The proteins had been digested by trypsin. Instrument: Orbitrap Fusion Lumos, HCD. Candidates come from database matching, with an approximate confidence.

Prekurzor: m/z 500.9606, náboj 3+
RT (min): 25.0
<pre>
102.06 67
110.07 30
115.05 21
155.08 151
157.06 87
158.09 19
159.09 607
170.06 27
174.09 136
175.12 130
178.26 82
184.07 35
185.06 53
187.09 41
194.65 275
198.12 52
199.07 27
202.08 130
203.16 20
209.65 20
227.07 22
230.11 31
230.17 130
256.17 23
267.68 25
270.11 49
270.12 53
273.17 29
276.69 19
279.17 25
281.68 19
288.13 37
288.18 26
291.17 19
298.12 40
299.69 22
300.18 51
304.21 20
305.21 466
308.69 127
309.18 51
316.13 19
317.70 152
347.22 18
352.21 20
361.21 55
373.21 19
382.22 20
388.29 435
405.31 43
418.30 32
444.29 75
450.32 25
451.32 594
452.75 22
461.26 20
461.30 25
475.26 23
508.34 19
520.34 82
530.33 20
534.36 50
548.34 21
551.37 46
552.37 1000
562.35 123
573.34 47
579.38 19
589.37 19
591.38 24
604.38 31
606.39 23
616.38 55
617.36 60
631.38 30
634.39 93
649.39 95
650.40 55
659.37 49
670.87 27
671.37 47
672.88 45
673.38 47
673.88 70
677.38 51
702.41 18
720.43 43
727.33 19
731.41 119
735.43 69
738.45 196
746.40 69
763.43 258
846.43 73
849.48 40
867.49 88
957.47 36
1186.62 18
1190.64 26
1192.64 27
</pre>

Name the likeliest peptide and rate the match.
NSK(+304.21)EWTK(+304.21) - 98%

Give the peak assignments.
102.06 = immonium E, 159.09 = immonium W, 174.09 = a2, 184.07 = b2-H2O, 185.06 = b2-NH3, 202.08 = b2, 267.68 = y2-H2O++, 270.12 = WT-H2O internal, 276.69 = y2++, 288.13 = WT internal, 298.12 = EW-H2O internal, 305.21 = whole tag, 308.69 = b3-H2O++, 309.18 = b3-NH3++, 316.13 = EW internal, 317.70 = b3++, 361.21 = y3-NH3++, 373.21 = b4-H2O++, 382.22 = b4++, 451.32 = y1, 475.26 = b5++, 520.34 = SK(+304.21) internal, 534.36 = y2-H2O, 552.37 = y2, 562.35 = K(+304.21)E internal, 606.39 = a3, 616.38 = b3-H2O, 617.36 = b3-NH3, 631.38 = SK(+304.21)E-H2O internal, 634.39 = b3, 649.39 = SK(+304.21)E internal, 650.40 = y5++, 720.43 = y3-H2O, 735.43 = a4, 738.45 = y3, 746.40 = b4-NH3, 763.43 = b4, 849.48 = y4-H2O, 867.49 = y4

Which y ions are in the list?
y1, y2, y3, y4 and y5.